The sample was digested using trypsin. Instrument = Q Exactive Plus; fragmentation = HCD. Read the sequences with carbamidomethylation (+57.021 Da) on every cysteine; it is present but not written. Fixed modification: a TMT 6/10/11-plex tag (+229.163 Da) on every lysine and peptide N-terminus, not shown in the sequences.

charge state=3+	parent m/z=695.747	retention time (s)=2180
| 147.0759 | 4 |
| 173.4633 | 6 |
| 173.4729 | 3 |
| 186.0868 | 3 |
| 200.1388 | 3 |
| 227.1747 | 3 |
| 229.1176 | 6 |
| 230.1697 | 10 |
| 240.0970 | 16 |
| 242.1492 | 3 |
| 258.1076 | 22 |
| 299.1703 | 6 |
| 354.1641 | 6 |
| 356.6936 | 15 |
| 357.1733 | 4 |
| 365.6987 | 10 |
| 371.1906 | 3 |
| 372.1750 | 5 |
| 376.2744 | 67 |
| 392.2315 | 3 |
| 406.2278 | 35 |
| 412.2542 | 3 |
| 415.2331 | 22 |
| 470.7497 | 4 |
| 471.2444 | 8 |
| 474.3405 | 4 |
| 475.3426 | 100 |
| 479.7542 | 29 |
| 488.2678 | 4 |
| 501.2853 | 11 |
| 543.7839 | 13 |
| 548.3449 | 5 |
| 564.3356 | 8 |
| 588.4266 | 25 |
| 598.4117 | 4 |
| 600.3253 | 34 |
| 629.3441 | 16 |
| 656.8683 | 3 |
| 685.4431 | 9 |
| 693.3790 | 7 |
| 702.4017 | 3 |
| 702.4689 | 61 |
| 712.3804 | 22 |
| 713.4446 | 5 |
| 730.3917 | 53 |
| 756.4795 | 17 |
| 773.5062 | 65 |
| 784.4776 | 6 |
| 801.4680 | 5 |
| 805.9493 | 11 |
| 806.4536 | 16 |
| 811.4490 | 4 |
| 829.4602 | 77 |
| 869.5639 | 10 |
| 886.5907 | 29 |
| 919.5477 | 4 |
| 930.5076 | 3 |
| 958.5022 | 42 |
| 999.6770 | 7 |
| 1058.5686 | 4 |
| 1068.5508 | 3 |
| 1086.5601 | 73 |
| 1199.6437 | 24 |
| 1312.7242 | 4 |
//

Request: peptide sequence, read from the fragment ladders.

Converting the precursor at m/z 695.747 (3+) to neutral mass gives 2084.219 Da.

The y-ion series, read from the C-terminus, with a start of 19.018 (water plus a proton):
y1 376.2744: +357.2566 = K(+229.16)
y2 475.3426: +99.0682 = V
y3 588.4266: +113.0840 = L/I
y4 702.4689: +114.0423 = N
y5 773.5062: +71.0373 = A
y6 886.5907: +113.0845 = L/I
y7 999.6770: +113.0863 = L/I
Final y -> MH+: 1085.55 = residues not identified by this step

b series, reading in from the N-terminus, initial value a proton (1.007):
b? 501.2853: +500.2780 = a gap, perhaps D + R, after taking off the terminal +229.16
b? 629.3441: +128.0588 = Q
b? 730.3917: +101.0476 = T
b? 829.4602: +99.0685 = V
b? 958.5022: +129.0420 = E
b? 1086.5601: +128.0579 = Q
b? 1199.6437: +113.0836 = L/I
b? 1312.7242: +113.0805 = L/I

Reading, N- to C-terminus: [gap 500.2780]QTVEQLLANLVK (unresolved stretches are given as masses). Read L as L or I.

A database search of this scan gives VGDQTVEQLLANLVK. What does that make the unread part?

500.2780 = (+229.16)-VGD (calculated 500.280)
The whole peptide comes to 2084.225 Da, against 2084.219 measured.

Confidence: 99%
Ions assigned:
186.0868  int(AN)
227.1747  int(LL)
229.1176  int(VE)
230.1697  intact tag
240.0970  int(EQ-H2O)
242.1492  int(QL)
258.1076  int(EQ)
299.1703  int(LAN)
357.1733  int(VEQ)
371.1906  int(EQL)
376.2744  y1
412.2542  int(LLAN)
475.3426  y2
501.2853  b3
588.4266  y3
629.3441  b4
685.4431  y4-NH3
702.4017  a5
702.4689  y4
712.3804  b5-H2O
730.3917  b5
756.4795  y5-NH3
773.5062  y5
801.4680  a6
811.4490  b6-H2O
829.4602  b6
869.5639  y6-NH3
886.5907  y6
930.5076  a7
958.5022  b7
999.6770  y7
1058.5686  a8
1068.5508  b8-H2O
1086.5601  b8
1199.6437  b9
1312.7242  b10